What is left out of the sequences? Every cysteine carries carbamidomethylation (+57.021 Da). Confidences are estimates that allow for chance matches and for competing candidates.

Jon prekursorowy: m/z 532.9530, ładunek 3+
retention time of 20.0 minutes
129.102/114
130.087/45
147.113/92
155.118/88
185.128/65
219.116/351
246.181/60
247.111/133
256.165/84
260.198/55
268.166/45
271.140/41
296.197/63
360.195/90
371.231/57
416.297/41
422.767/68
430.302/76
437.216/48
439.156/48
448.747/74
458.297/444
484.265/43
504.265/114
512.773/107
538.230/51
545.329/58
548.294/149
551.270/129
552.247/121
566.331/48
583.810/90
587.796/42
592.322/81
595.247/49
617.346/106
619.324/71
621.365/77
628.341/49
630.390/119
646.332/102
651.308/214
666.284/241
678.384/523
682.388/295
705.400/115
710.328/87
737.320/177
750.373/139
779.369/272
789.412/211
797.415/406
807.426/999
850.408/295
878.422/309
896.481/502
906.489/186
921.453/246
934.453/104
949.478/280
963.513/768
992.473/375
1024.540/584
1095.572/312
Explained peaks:
* 129.102 = y1-H2O
* 130.087 = y1-NH3
* 147.113 = y1
* 219.116 = a2
* 246.181 = y2
* 247.111 = b2
* 256.165 = int LAA
* 271.140 = int AAAG
* 296.197 = b3-CH4SO
* 360.195 = b3
* 430.302 = y4
* 437.216 = int HDAL
* 439.156 = int DHDA
* 448.747 = y8++
* 484.265 = y9++
* 504.265 = y10-NH3++
* 512.773 = y10++
* 545.329 = y5
* 548.294 = y11++
* 566.331 = b7-CH4SO
* 583.810 = y12++
* 619.324 = y13++
* 682.388 = y6
* 797.415 = y7
* 896.481 = y8
* 1024.540 = y10
* 1095.572 = y11
Call: M[Oxidation]VLAAAGAVDHDALVK, firm
PTMs: oxidation on M1 | Chemical formula: C69H117N19O22S | Theoretical neutral mass: 1595.8341 Da | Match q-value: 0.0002 | Source protein: mitochondrial processing peptidase (PPAR00522_LOCUS13793, A0A7S0V6E6) | Residues: 240-255 | Residues the ladder does not order: M1-V2, A13-L14

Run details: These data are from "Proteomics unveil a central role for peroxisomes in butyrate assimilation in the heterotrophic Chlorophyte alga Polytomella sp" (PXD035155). The sample material stems from Polytomella sp. SAG 198.80. The sample: strain: SAG 198.80; material: cells; medium: HAP medium with acetate (1 gC/L); time: exponential growth phase. Protein cleavage by trypsin. Which instrument? Q Exactive HF.